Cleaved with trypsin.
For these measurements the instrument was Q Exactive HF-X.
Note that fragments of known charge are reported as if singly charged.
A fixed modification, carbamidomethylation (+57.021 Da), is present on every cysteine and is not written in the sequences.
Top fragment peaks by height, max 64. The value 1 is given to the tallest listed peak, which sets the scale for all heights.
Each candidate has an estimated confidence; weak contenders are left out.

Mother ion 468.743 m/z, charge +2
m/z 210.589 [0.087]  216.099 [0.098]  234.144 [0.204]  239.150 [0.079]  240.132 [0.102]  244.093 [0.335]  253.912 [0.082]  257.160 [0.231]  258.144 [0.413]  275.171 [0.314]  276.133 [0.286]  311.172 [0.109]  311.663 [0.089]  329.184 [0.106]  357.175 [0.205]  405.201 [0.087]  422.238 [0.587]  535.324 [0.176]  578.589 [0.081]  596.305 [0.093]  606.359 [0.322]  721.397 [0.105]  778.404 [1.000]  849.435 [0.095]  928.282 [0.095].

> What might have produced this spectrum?
SAGDALFQK
Confidence: firm

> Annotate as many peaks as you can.
b3 = 216.099, internal-AGD = 244.093, y2-H2O = 257.160, y2-NH3 = 258.144, y2 = 275.171, internal-FQ = 276.133, internal-GDAL = 357.175, y3 = 422.238, y4 = 535.324, y5 = 606.359, y6 = 721.397, y7 = 778.404, y8 = 849.435